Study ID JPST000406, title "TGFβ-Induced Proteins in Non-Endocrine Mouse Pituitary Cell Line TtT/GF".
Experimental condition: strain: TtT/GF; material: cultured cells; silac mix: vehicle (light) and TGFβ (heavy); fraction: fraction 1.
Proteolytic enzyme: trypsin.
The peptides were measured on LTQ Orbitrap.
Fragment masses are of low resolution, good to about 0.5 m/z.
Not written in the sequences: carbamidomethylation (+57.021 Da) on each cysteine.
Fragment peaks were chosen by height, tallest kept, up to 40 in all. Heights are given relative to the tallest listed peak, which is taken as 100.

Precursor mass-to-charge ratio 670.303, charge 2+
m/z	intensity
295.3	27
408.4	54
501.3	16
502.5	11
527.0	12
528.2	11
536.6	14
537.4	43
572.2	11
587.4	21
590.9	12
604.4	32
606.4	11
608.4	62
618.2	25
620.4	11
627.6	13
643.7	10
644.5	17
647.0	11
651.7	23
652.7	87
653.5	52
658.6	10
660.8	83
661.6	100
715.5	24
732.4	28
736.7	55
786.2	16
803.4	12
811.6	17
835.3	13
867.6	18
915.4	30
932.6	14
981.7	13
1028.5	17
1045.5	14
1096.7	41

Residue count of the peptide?
The peptide has 11 residues.

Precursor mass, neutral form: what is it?
1338.591 Da. Working: subtract the proton mass 1.00728 from the m/z, then multiply by 2.

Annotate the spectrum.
{"295.3": "y2", "408.4": "y3", "537.4": "y4", "608.4": "y5", "736.7": "y6", "867.6": "y7", "981.7": "y8", "1096.7": "y9", "604.4": "b5", "732.4": "b6", "803.4": "b7", "932.6": "b8", "1045.5": "b9", "915.4": "b8-NH3", "1028.5": "b9-NH3", "661.6": "precursor-H2O++"}

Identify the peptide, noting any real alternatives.
DQDNMQAELNR(+6)
Match probability: 99%

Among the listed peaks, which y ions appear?
y2, y3, y4, y5, y6, y7, y8 and y9.

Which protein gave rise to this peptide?
Kinesin-1 heavy chain (Kif5b, Q61768), residues 466 to 476.